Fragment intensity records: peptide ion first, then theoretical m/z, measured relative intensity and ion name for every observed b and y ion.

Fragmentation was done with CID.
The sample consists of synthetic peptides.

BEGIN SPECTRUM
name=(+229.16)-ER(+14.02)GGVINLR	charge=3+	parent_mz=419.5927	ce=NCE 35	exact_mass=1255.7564
Peak	m/z	intensità	assegnazione
1	175.12	26	y1
2	258.17	4	y4++
3	265.17	12	b2++
4	288.20	5	y2
5	293.68	5	b3++
6	307.70	2	y5++
7	322.19	4	b4++
8	336.21	1	y6++
9	359.21	12	b1
10	364.72	2	y7++
11	371.72	21	b5++
12	402.25	30	y3
13	428.27	18	b6++
14	449.78	19	y8++
15	485.29	100	b7++
16	515.33	31	y4
17	529.33	2	b2
18	541.83	53	b8++
19	614.40	10	y5
20	671.42	9	y6
21	728.44	11	y7
22	742.44	2	b5
23	855.52	2	b6
24	969.57	8	b7
END SPECTRUM

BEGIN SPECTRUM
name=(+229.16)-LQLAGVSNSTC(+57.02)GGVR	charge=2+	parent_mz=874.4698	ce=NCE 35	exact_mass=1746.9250
Peak	m/z	intensità	assegnazione
1	331.21	3	y3
2	343.25	34	b1
3	388.23	5	y4
4	471.31	74	b2
5	548.26	8	y5
6	584.40	51	b3
7	649.31	6	y6
8	655.43	57	b4
9	703.35	2	y14++
10	712.46	48	b5
11	736.34	12	y7
12	811.52	58	b6
13	850.38	18	y8
14	898.56	12	b7
15	937.42	68	y9
16	1012.60	14	b8
17	1036.48	17	y10
18	1093.51	100	y11
19	1099.63	8	b9
20	1164.54	91	y12
21	1200.68	9	b10
22	1277.63	51	y13
23	1360.71	6	b11
24	1405.69	43	y14
25	1417.73	3	b12
26	1474.75	6	b13
27	1573.82	15	b14
END SPECTRUM

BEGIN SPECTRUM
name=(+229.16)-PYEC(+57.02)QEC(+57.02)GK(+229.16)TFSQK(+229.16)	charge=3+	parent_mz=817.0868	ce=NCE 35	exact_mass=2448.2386
Peak	m/z	intensità	assegnazione
1	376.28	52	y1
2	490.29	14	b2
3	504.33	14	y2
4	591.37	48	y3
5	598.87	14	y6++
6	619.33	48	b3
7	707.40	81	y8++
8	738.43	71	y4
9	771.92	43	y9++
10	779.36	62	b4
11	805.89	52	b9++
12	835.95	14	y10++
13	839.48	43	y5
14	856.41	19	b10++
15	907.42	33	b5
16	915.97	100	y11++
17	929.95	24	b11++
18	973.46	24	b12++
19	980.49	43	y12++
20	1036.46	38	b6
21	1037.49	62	b13++
22	1062.02	43	y13++
23	1196.49	24	b7
24	1253.51	5	b8
25	1413.79	5	y8
26	1959.97	5	y12
END SPECTRUM

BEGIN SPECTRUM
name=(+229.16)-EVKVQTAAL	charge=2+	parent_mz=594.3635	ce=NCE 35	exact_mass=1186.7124
Peak	m/z	intensità	assegnazione
1	203.14	4	y2
2	274.18	2	y3
3	343.23	4	b4++
4	359.21	1	b1
5	375.22	6	y4
6	407.26	3	b5++
7	415.26	8	y8++
8	457.78	9	b6++
9	458.28	5	b2
10	493.30	49	b7++
11	503.28	8	y5
12	528.82	100	b8++
13	602.35	2	y6
14	685.44	10	b4
15	813.50	20	b5
16	829.51	2	y8
17	914.55	8	b6
18	985.59	4	b7
END SPECTRUM

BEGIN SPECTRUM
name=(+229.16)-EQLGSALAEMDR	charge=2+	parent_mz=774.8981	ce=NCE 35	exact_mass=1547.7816
Peak	m/z	intensità	assegnazione
1	290.15	2	y2
2	359.21	41	b1
3	421.19	44	y3
4	487.27	66	b2
5	531.77	2	y10++
6	550.23	10	y4
7	600.36	43	b3
8	621.27	20	y5
9	657.38	27	b4
10	734.35	23	y6
11	744.41	39	b5
12	805.39	16	y7
13	815.45	67	b6
14	892.42	35	y8
15	928.53	66	b7
16	949.44	94	y9
17	999.57	48	b8
18	1062.52	49	y10
19	1128.61	72	b9
20	1190.58	41	y11
21	1259.65	9	b10
22	1374.68	100	b11
END SPECTRUM